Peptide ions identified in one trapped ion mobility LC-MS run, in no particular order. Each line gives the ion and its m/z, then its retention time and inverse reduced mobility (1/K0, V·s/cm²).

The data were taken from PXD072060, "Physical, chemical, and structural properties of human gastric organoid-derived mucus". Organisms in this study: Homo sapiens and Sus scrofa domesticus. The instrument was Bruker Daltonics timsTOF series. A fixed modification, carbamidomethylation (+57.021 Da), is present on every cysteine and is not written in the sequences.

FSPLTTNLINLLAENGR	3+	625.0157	69.2	0.854
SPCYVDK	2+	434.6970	6.6	0.752
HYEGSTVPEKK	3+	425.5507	5.0	0.734
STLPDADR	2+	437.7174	9.7	0.769
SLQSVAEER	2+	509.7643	15.7	0.808
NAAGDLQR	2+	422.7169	5.3	0.746
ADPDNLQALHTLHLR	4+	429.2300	37.5	0.713
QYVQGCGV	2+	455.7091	15.2	0.764
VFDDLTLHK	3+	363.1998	27.5	0.675
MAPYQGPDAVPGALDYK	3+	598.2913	37.6	0.864
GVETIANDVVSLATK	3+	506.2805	53.6	0.755
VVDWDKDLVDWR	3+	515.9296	46.7	0.769
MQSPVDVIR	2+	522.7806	29.0	0.814
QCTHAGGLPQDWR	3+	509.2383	22.3	0.755
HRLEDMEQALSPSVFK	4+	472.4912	42.6	0.755
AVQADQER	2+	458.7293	2.2	0.798
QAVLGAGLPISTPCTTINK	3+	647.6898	44.3	0.873
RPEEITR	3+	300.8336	3.8	0.671
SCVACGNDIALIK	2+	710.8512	30.9	0.965
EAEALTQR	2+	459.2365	7.4	0.768
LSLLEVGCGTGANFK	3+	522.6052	44.1	0.792
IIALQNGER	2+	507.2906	20.8	0.801
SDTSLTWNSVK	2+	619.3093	26.5	0.879
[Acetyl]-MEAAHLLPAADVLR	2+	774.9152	54.0	1.026
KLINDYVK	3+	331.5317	18.9	0.686
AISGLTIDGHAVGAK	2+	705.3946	30.9	0.976
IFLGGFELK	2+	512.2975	48.7	0.829
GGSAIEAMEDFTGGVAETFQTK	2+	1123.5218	63.8	1.179
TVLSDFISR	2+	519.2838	39.5	0.818
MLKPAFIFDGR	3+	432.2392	41.8	0.754
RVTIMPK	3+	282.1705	12.5	0.645
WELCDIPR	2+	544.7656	37.6	0.835
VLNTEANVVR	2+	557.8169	18.6	0.832
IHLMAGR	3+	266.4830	13.5	0.637
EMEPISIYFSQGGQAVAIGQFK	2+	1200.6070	60.0	1.230
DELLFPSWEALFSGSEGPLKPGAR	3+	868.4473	74.0	0.931
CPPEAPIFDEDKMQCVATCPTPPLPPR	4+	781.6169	48.2	0.958